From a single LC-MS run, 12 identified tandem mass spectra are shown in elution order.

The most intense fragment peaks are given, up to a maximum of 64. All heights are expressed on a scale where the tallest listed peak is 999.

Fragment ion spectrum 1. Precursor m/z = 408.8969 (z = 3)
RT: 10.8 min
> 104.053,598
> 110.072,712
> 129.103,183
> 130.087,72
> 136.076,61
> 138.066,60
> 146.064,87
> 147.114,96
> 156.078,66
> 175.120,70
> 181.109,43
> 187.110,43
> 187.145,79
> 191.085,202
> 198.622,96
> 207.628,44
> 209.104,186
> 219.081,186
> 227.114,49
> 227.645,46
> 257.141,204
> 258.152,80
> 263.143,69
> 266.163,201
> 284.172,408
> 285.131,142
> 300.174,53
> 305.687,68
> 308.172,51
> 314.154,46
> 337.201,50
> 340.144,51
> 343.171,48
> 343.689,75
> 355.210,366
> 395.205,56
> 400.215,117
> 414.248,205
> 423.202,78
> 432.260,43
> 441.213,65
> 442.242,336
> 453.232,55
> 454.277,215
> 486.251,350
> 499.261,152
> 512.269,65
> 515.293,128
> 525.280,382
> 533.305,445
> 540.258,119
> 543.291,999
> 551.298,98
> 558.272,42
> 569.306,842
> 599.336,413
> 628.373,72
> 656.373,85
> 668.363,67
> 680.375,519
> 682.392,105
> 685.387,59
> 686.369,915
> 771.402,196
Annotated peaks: [(147.114, "y1"), (284.172, "y2"), (355.210, "y3"), (454.277, "y4"), (227.645, "y4²⁺"), (569.306, "y5"), (682.392, "y6"), (343.171, "b3"), (442.242, "b4"), (543.291, "b5"), (656.373, "b6"), (771.402, "b7"), (129.103, "y1-H2O"), (130.087, "y1-NH3"), (266.163, "y2-H2O"), (337.201, "y3-H2O"), (551.298, "y5-H2O"), (525.280, "b5-H2O"), (263.143, "b5-H2O²⁺"), (414.248, "a4"), (515.293, "a5"), (181.109, "internal AH-CO"), (209.104, "internal AH"), (308.172, "internal VAH"), (423.202, "internal DVAH"), (110.072, "immonium H")]
Sequences that fit: {"ERGVTIDVAHK": "99%"}
Mass error: +5.4 ppm; Measured neutral mass: 1223.669 Da; Order taken from the database: E1-G3

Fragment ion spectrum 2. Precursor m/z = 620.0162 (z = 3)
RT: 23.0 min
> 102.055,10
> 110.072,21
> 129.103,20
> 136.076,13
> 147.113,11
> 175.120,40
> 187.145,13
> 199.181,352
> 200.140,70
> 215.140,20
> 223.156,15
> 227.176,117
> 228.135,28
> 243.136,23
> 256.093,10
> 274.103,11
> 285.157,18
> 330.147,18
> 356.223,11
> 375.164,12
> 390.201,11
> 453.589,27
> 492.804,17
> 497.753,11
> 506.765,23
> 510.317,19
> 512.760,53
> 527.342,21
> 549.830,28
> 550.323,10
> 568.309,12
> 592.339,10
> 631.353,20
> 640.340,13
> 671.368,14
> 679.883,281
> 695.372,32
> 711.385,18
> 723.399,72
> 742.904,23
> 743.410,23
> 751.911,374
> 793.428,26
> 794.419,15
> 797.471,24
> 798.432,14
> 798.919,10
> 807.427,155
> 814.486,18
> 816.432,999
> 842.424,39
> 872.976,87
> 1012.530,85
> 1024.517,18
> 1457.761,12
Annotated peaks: [(175.120, "y1"), (527.342, "y4"), (814.486, "y7"), (492.804, "y9²⁺"), (549.830, "y10²⁺"), (631.353, "y11²⁺"), (679.883, "y12²⁺"), (723.399, "y13²⁺"), (751.911, "y14²⁺"), (816.432, "y15²⁺"), (872.976, "y16²⁺"), (227.176, "b2"), (356.223, "b3"), (510.317, "y4-NH3"), (797.471, "y7-NH3"), (671.368, "y12-NH3²⁺"), (742.904, "y14-H2O²⁺"), (807.427, "y15-H2O²⁺"), (199.181, "a2"), (215.140, "internal IE-CO"), (243.136, "internal IE"), (256.093, "internal EGS-H2O"), (274.103, "internal EGS"), (102.055, "immonium E"), (136.076, "immonium Y"), (743.410, "y14-H2O²⁺ iso1")]
Sequences that fit: {"LIEGSPYNAVSTVPVRR": "99%"}
Mass error: +8.6 ppm; Measured neutral mass: 1857.027 Da; Order taken from the database: A9-V10, S11-V13, P14-R16
Likely co-fragmented peptide: NIGIMAHIDAGK/2 at m/z 620.33, with y1 147.113, b2 228.135, b3 285.157, y4 390.201, y6 640.340, y7 711.385, y8 842.424, y10 1012.530

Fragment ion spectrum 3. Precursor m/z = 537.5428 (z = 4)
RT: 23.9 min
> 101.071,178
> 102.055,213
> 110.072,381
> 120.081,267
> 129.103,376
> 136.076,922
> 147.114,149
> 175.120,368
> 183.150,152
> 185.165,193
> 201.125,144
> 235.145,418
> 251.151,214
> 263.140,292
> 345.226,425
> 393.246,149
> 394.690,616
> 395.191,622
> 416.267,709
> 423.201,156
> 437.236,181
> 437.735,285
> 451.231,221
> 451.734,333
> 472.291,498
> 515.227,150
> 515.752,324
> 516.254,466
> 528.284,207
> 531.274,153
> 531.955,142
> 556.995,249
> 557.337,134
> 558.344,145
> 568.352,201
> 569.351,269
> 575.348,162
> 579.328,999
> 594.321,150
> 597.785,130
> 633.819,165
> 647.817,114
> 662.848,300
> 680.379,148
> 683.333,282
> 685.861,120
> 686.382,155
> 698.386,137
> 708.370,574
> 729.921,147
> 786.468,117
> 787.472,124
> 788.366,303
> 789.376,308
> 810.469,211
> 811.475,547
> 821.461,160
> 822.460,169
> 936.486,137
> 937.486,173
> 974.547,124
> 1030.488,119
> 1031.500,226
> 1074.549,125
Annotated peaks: [(175.120, "y1"), (787.472, "y7"), (729.921, "y13²⁺"), (786.468, "y14²⁺"), (556.995, "y15³⁺"), (102.055, "a1"), (136.076, "immonium Y")]
Sequences that fit: {"EGYEPLVDSKNKEVVTALR": "90%"}
Mass error: +7.0 ppm; Measured neutral mass: 2146.142 Da; Order taken from the database: E1-E4, V7-K12, E13-L18
Likely co-fragmented peptide: GDIHLHDLEYAAVR/3 at m/z 536.95, with y3 345.226, y4 416.267, b4 423.201, y5 579.328, y6 708.370, y7 821.461, y8 936.486

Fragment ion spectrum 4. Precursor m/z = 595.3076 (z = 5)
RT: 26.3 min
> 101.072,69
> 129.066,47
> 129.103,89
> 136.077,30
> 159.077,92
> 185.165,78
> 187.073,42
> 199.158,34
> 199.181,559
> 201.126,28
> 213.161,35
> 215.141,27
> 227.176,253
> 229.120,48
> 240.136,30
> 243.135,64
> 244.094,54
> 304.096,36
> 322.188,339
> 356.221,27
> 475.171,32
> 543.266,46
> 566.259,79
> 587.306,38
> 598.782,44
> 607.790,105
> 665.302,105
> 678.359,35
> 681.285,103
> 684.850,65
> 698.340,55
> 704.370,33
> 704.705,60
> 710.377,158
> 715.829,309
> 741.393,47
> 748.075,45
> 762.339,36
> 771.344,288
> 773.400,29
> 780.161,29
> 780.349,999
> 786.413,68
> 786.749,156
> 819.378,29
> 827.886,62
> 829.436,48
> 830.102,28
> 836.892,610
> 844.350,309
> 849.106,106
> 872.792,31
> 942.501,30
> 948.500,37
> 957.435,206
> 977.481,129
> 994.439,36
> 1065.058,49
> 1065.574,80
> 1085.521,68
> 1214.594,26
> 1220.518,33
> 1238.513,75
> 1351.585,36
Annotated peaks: [(684.850, "y12²⁺"), (741.393, "y13²⁺"), (1065.058, "y19²⁺"), (710.377, "y19³⁺"), (748.075, "y20³⁺"), (786.413, "y21³⁺"), (830.102, "y22³⁺"), (849.106, "y23³⁺"), (872.792, "y24³⁺"), (129.066, "b2"), (773.400, "b22³⁺"), (129.103, "y1-H2O"), (829.436, "b17-H2O²⁺"), (101.072, "a2"), (786.749, "y21³⁺ iso1")]
Sequences that fit: {"GALDAGMDIPHGDKIIADEERLNGTHVK": "90%"}
Mass error: +6.5 ppm; Measured neutral mass: 2971.502 Da; Order taken from the database: G1-A2, L3-D4, P10-I15, A17-L22, N23-K28

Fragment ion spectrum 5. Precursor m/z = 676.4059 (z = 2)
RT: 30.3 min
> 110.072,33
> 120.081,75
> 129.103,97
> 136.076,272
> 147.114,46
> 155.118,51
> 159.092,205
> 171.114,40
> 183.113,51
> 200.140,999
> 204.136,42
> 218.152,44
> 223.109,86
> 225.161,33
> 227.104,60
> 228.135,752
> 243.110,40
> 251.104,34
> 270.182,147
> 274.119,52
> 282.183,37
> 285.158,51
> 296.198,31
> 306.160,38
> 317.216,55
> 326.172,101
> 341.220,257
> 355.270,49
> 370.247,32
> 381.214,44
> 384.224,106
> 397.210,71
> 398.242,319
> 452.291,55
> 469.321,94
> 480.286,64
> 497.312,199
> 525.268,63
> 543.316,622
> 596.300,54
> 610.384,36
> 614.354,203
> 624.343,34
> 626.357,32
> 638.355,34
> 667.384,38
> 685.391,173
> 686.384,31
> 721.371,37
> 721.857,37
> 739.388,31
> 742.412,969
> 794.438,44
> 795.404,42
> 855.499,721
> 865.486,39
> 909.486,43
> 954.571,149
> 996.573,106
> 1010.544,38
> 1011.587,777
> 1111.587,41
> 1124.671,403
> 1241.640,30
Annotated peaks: [(147.114, "y1"), (218.152, "y2"), (317.216, "y3"), (543.316, "y5"), (614.354, "y6"), (685.391, "y7"), (742.412, "y8"), (855.499, "y9"), (954.571, "y10"), (1011.587, "y11"), (1124.671, "y12"), (228.135, "b2"), (341.220, "b3"), (398.242, "b4"), (497.312, "b5"), (129.103, "y1-H2O"), (381.214, "b4-NH3"), (480.286, "b5-NH3"), (200.140, "a2"), (370.247, "a4"), (171.114, "internal IG"), (227.104, "internal PE"), (270.182, "internal IGV"), (326.172, "internal PEV"), (397.210, "internal APEV")]
Sequences that fit: {"NIIGVIGAAPEVAK": "99%"}
Mass error: +7.5 ppm; Measured neutral mass: 1350.797 Da; Order taken from the database: N1-I2, P10-E11

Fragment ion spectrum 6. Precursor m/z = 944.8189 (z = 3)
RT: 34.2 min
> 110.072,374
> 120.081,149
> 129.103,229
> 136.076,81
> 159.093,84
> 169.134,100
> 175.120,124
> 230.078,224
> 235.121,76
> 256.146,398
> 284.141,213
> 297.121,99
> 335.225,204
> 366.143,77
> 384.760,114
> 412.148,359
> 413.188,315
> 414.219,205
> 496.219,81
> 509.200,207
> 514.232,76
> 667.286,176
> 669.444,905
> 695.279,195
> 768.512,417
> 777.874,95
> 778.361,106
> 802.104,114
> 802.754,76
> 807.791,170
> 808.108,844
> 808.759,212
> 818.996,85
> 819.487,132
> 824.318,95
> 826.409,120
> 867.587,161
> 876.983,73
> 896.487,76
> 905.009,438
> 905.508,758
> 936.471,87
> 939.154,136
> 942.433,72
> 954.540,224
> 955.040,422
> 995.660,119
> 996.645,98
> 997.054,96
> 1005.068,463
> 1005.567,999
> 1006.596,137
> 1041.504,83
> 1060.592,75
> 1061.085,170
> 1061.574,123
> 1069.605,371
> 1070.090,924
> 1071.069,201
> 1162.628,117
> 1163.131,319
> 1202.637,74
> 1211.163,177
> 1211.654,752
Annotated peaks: [(175.120, "y1"), (669.444, "y6"), (335.225, "y6²⁺"), (768.512, "y7"), (384.760, "y7²⁺"), (867.587, "y8"), (905.009, "y16²⁺"), (954.540, "y17²⁺"), (1005.068, "y18²⁺"), (1162.628, "y20²⁺"), (1211.163, "y21²⁺"), (297.121, "b4"), (412.148, "b5"), (509.200, "b6"), (695.279, "b7"), (824.318, "b8"), (896.487, "y16-NH3²⁺"), (1060.592, "y19-H2O²⁺"), (1202.637, "y21-NH3²⁺"), (667.286, "a7"), (230.078, "internal GGD"), (514.232, "internal PWET"), (159.093, "immonium W"), (905.508, "y16²⁺ iso1"), (955.040, "y17²⁺ iso1"), (1005.567, "y18²⁺ iso1"), (1061.085, "y19-H2O²⁺ iso1"), (1163.131, "y20²⁺ iso1")]
Sequences that fit: {"(pyro)-QAGGDPWETVGDRLEQDQVVPAKVVR": "90%"}
Mass error: +5.2 ppm; Measured neutral mass: 2831.435 Da; Order taken from the database: Q1-G4, G11-Q18, P21-V25

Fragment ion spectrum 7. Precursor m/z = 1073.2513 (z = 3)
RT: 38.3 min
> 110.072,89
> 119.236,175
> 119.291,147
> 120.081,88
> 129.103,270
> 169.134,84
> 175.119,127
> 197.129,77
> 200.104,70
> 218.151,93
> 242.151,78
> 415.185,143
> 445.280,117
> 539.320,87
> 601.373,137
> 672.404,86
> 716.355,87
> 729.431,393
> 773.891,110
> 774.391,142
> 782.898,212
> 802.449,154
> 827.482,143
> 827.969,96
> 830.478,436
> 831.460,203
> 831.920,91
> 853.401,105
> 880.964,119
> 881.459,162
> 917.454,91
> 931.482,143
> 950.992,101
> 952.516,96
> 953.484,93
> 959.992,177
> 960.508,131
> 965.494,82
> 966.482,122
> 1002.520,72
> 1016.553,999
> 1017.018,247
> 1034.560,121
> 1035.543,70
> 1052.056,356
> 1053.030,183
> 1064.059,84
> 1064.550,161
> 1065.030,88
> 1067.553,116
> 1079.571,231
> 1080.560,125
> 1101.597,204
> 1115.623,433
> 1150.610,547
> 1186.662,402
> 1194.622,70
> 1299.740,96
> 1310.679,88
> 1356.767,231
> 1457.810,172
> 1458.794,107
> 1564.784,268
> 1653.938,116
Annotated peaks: [(218.151, "y2"), (445.280, "y4"), (601.373, "y6"), (672.404, "y7"), (729.431, "y8"), (830.478, "y9"), (1016.553, "y10"), (1115.623, "y11"), (1186.662, "y12"), (1299.740, "y13"), (1356.767, "y14"), (1457.810, "y15"), (1653.938, "y17"), (827.482, "y17²⁺"), (1034.560, "y21²⁺"), (853.401, "b8"), (966.482, "b9"), (1079.571, "b10"), (1150.610, "b11"), (1564.784, "b15"), (782.898, "b15²⁺"), (880.964, "b17²⁺"), (931.482, "b18²⁺"), (959.992, "b19²⁺"), (1052.056, "b21²⁺"), (1101.597, "b22²⁺"), (1194.622, "b23²⁺"), (129.103, "y1-H2O"), (773.891, "b15-H2O²⁺"), (774.391, "b15-NH3²⁺"), (950.992, "b19-H2O²⁺"), (1067.553, "p-NH3³⁺"), (169.134, "internal PV-CO"), (197.129, "internal PV"), (242.151, "internal GLA"), (415.185, "internal PSTE"), (539.320, "internal PVTGLA"), (110.072, "immonium H"), (881.459, "b17²⁺ iso1")]
Sequences that fit: {"GKGENVMHLLAPSTEPVTGLAVWTGAGVNIAK": "99%"}
Mass error: +11.0 ppm; Measured neutral mass: 3216.732 Da; Order taken from the database: G1-H8, P12-E15, P16-V17, G27-V28, N29-I30, A31-K32

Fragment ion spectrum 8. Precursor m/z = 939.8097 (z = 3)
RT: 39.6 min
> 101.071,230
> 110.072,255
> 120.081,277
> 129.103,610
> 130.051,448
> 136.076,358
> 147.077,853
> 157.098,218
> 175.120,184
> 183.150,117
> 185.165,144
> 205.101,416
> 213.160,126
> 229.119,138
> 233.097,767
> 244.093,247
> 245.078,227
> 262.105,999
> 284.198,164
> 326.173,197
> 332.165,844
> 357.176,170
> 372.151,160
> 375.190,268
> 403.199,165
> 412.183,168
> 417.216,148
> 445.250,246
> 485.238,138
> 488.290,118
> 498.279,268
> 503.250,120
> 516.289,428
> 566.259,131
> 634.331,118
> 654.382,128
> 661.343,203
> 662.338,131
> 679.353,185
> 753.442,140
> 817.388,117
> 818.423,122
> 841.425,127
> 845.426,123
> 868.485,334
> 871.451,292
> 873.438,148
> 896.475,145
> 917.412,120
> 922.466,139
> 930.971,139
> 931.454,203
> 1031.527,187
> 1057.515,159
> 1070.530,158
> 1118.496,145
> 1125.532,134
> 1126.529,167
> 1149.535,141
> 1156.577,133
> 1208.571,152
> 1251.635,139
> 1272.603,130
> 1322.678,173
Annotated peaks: [(147.077, "y1"), (262.105, "y2"), (375.190, "y3"), (503.250, "y4"), (233.097, "b2"), (332.165, "b3"), (445.250, "b4"), (516.289, "b5"), (679.353, "b6"), (130.051, "y1-NH3"), (244.093, "y2-H2O"), (245.078, "y2-NH3"), (357.176, "y3-H2O"), (485.238, "y4-H2O"), (498.279, "b5-H2O"), (661.343, "b6-H2O"), (205.101, "a2"), (488.290, "a5"), (185.165, "internal VL-CO"), (213.160, "internal VL"), (229.119, "internal LD"), (284.198, "internal VLA"), (326.173, "internal PLD"), (372.151, "internal NEQ"), (654.382, "internal PLDLSK"), (101.071, "immonium Q"), (136.076, "immonium Y")]
Sequences that fit: {"TMVLAYPLDLSKVDPNTAAANEQLDQ": "90%"}
Mass error: +6.0 ppm; Measured neutral mass: 2816.407 Da; Order taken from the database: T1-M2, P7-E22

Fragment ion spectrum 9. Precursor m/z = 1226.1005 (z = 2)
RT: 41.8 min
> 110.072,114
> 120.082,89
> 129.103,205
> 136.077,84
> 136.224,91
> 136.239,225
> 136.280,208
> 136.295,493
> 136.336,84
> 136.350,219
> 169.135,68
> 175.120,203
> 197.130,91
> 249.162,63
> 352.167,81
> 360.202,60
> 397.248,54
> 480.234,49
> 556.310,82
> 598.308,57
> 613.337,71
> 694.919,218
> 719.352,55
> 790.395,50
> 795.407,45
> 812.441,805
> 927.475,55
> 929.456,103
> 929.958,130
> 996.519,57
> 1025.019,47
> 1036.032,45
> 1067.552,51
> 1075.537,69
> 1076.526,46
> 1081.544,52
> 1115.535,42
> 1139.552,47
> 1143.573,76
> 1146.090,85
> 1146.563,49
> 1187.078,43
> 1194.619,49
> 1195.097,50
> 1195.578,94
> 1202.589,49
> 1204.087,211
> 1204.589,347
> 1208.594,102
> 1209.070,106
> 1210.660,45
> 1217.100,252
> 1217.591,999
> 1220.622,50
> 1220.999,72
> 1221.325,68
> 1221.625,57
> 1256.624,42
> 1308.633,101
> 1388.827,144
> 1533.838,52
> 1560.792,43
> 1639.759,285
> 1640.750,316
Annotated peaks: [(175.120, "y1"), (360.202, "y3"), (598.308, "y5"), (812.441, "y7"), (927.475, "y8"), (1221.625, "y10"), (1308.633, "y11"), (719.352, "y12²⁺"), (929.456, "y15²⁺"), (352.167, "b3"), (1143.573, "b9"), (1639.759, "b13"), (480.234, "y4-NH3"), (795.407, "y7-NH3"), (1204.589, "y10-NH3"), (1115.535, "y18-NH3²⁺"), (996.519, "b8-H2O"), (1217.100, "p-H2O²⁺"), (1217.591, "p-NH3²⁺"), (110.072, "immonium H"), (120.082, "immonium F"), (136.077, "immonium Y"), (929.958, "y15²⁺ iso1"), (1640.750, "b13 iso1")]
Sequences that fit: {"GFFLETYRESFFDTLTHGQR": "99%"}
Mass error: +8.5 ppm; Measured neutral mass: 2450.186 Da; Order taken from the database: G1-F3, L4-E5, T6-R8, T14-L15, T16-H17, G18-Q19

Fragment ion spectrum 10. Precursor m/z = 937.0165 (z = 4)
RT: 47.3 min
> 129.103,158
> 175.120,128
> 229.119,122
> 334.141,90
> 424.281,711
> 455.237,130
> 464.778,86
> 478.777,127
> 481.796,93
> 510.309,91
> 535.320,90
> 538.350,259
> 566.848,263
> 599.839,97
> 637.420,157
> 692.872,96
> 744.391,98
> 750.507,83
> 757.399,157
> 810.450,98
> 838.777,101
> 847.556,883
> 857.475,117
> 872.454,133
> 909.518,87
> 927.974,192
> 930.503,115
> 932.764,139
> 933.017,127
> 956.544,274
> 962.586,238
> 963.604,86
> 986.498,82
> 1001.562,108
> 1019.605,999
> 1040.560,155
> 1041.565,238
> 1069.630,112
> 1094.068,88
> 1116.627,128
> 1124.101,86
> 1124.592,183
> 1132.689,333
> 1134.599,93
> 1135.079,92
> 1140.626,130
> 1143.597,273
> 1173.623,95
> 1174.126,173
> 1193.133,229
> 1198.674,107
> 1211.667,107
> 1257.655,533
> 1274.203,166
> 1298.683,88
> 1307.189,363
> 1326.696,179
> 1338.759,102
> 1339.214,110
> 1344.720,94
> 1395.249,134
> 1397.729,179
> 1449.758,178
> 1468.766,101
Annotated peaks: [(175.120, "y1"), (538.350, "y4"), (637.420, "y5"), (750.507, "y6"), (847.556, "y7"), (424.281, "y7²⁺"), (962.586, "y8"), (481.796, "y8²⁺"), (1019.605, "y9"), (510.309, "y9²⁺"), (1132.689, "y10"), (566.848, "y10²⁺"), (1116.627, "y20²⁺"), (1274.203, "y23²⁺"), (1395.249, "y25²⁺"), (930.503, "y25³⁺"), (744.391, "b7"), (857.475, "b8"), (956.544, "b9"), (478.777, "b9²⁺"), (1069.630, "b10"), (535.320, "b10²⁺"), (1198.674, "b11"), (599.839, "b11²⁺"), (692.872, "b13²⁺"), (757.399, "b14²⁺"), (986.498, "b18²⁺"), (1094.068, "b20²⁺"), (1143.597, "b21²⁺"), (1193.133, "b22²⁺"), (1257.655, "b23²⁺"), (838.777, "b23³⁺"), (1307.189, "b24²⁺"), (1449.758, "b27²⁺"), (1134.599, "b21-H2O²⁺"), (1135.079, "b21-NH3²⁺"), (1298.683, "b24-NH3²⁺"), (932.764, "p-NH3⁴⁺"), (229.119, "internal EV"), (933.017, "p-NH3⁴⁺ iso1")]
Sequences that fit: {"KSGKEVDLVLEGEETELDKSVVEVIGDPLVHLIR": "99%"}
Mass error: +4.6 ppm; Measured neutral mass: 3744.037 Da; Order taken from the database: K1-D7, G12-E13, T15-D18, K19-S20, H31-I33
Likely co-fragmented peptide: EGFAAADAVMVELLGGGKH/2 at m/z 936.47, with b3 334.141, y5 455.237, y8 810.450, y9 909.518, y10 1040.560

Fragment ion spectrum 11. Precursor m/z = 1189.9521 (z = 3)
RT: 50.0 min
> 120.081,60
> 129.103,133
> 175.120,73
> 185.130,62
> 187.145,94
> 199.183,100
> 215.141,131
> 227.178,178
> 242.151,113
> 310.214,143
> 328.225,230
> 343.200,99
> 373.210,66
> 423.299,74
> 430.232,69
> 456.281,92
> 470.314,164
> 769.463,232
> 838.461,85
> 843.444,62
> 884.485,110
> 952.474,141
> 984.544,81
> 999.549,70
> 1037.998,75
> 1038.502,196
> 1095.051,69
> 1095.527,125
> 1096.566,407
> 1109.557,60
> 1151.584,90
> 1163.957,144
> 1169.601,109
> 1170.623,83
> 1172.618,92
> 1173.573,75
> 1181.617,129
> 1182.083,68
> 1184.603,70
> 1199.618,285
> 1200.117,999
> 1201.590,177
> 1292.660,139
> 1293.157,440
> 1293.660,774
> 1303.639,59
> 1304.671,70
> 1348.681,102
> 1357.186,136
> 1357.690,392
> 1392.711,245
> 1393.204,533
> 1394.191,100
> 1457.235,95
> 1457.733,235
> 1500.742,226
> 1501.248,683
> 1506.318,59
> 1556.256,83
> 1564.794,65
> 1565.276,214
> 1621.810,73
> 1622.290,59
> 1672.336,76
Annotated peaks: [(175.120, "y1"), (470.314, "y4"), (769.463, "y7"), (884.485, "y8"), (1096.566, "y10"), (1037.998, "y19²⁺"), (1199.618, "y22²⁺"), (1292.660, "y23²⁺"), (227.178, "b2"), (328.225, "b3"), (984.544, "b9"), (1170.623, "b10"), (310.214, "b3-H2O"), (423.299, "b4-H2O"), (199.183, "a2"), (242.151, "internal LAG"), (343.200, "internal TLQ"), (430.232, "internal TLQS")]
Sequences that fit: {"ILTLQSEAQWPLLGDMLAGRYDPDDAVEPVVR": "90%"}
Mass error: +7.4 ppm; Measured neutral mass: 3566.834 Da; Order taken from the database: L4-Q9, P11-L13, G14-D22, P23-D24, A26-E28, P29-V31

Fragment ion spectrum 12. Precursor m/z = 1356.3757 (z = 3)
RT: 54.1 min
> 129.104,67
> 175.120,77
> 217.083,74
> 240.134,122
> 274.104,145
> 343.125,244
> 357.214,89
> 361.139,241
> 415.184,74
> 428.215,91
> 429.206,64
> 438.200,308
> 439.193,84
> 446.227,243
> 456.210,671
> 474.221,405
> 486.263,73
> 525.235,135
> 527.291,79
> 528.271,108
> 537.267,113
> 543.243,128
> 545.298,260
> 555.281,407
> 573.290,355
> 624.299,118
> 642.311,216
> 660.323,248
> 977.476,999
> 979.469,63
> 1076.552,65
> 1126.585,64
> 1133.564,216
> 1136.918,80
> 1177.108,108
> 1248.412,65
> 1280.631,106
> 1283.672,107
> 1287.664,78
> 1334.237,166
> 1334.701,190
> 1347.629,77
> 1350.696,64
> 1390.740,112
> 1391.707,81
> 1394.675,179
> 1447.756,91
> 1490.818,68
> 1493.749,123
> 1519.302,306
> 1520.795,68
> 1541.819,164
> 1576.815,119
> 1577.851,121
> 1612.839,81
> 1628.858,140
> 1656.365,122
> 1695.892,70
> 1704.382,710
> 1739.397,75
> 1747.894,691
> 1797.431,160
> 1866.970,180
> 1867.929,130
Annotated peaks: [(175.120, "y1"), (977.476, "y9"), (1076.552, "y10"), (1133.564, "y11"), (1280.631, "y12"), (1394.675, "y13"), (1493.749, "y14"), (1866.970, "y17"), (1283.672, "y23²⁺"), (1390.740, "y25²⁺"), (1490.818, "y27²⁺"), (1519.302, "y28²⁺"), (1576.815, "y29²⁺"), (1704.382, "y32²⁺"), (1747.894, "y33²⁺"), (1797.431, "y34²⁺"), (217.083, "b2"), (274.104, "b3"), (361.139, "b4"), (474.221, "b5"), (573.290, "b6"), (660.323, "b7"), (1287.664, "b25²⁺"), (1695.892, "y32-NH3²⁺"), (1739.397, "y33-NH3²⁺"), (343.125, "b4-H2O"), (456.210, "b5-H2O"), (555.281, "b6-H2O"), (642.311, "b7-H2O"), (446.227, "a5"), (545.298, "a6"), (1350.696, "p-NH3³⁺"), (357.214, "internal GSLV")]
Sequences that fit: {"SEGSLVSPSADGSLLTTITRLDPLYVNFGVPGTEMSSLR": "99%"}
Mass error: +11.9 ppm; Measured neutral mass: 4066.105 Da; Order taken from the database: S1-E2, P8-A10, S13-L14, L15-T16, T17-D22, P23-Y25, P31-L38

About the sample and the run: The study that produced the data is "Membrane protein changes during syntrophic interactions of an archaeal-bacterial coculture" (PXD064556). Species in the dataset: Nitratidesulfovibrio vulgaris str. Hildenborough and Methanococcus maripaludis S2. Recorded for this sample: material: whole cells; medium: CCMA medium, anaerobic, 37 °C; time: stationary phase. Enzyme used for proteolysis: trypsin. Spectra from Orbitrap Exploris 480, fragmentation method HCD.